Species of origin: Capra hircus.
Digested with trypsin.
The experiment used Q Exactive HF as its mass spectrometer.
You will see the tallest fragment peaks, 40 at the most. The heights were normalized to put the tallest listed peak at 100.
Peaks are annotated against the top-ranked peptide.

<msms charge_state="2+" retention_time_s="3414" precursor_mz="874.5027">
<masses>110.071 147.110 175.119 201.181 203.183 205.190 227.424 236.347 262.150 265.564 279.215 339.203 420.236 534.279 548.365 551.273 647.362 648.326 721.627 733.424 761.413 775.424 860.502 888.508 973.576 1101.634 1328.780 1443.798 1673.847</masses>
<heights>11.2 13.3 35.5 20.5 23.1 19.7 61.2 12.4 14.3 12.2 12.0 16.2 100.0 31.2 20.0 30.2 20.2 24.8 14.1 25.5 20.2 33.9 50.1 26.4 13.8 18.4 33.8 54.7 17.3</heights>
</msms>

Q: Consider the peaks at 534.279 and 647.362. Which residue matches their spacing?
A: Gap 113.083: leucine or isoleucine (L/I), residue mass 113.084.

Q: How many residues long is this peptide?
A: Peptide length = 12 residues.

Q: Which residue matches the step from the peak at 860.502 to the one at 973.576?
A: The gap is 113.074, which matches leucine or isoleucine (L/I), residue mass 113.084.

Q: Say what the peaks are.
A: 420.236 [b1], 860.502 [y7], 175.119 [y1], 775.424 [b4], 1328.780 [y11], 534.279 [b2], 888.508 [b5], 647.362 [b3], 1101.634 [y9], 339.203 [internal QLP], 262.150 [y2], 973.576 [y8]

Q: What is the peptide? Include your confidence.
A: [iTRAQ8plex]-DNLQLPLQFLSR
Match confidence: 99%

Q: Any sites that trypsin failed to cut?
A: It has none.